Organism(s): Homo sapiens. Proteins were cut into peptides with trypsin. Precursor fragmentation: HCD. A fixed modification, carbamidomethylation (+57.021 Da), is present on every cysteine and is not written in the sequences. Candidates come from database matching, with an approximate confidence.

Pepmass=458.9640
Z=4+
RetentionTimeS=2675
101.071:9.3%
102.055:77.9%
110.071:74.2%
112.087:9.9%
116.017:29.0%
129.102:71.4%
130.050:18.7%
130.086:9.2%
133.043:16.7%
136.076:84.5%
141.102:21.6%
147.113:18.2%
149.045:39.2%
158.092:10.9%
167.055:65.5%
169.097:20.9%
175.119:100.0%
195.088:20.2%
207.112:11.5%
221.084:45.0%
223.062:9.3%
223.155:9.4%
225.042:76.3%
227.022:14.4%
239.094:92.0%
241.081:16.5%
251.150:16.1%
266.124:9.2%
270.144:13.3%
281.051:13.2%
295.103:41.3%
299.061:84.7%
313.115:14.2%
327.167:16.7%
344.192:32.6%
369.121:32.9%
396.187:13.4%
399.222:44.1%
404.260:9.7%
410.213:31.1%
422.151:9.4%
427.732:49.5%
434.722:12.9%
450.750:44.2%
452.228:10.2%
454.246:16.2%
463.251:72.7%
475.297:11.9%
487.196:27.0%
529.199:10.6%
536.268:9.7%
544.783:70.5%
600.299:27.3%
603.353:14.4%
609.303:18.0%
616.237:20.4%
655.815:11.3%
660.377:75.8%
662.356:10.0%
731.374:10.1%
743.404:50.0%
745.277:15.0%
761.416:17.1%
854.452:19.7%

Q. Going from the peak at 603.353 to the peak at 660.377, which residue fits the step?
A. Difference 57.024, in line with glycine (G) (residue mass 57.021).

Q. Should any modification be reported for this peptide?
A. None to report.

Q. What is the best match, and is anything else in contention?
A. PATGCEEYAGHGQATKR (firm, 99%)

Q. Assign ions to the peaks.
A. {"y1": 175.119, "y3": 404.260, "y4": 475.297, "y5": 603.353, "y6": 660.377, "y7 2+": 399.222, "y8": 854.452, "y8 2+": 427.732, "y9 2+": 463.251, "y10 2+": 544.783, "y11 2+": 609.303, "b2": 169.097, "b3": 270.144, "b4": 327.167, "b5": 487.196, "b6": 616.237, "b7": 745.277, "y1-NH3": 158.092, "y9-H2O 2+": 454.246, "y10-NH3 2+": 536.268, "y11-H2O 2+": 600.299, "a2": 141.102, "GH internal": 195.088, "AGH internal": 266.124, "immonium Q": 101.071, "immonium E": 102.055, "immonium H": 110.071, "immonium R-NH3": 112.087, "immonium C(cam)": 133.043, "immonium Y": 136.076}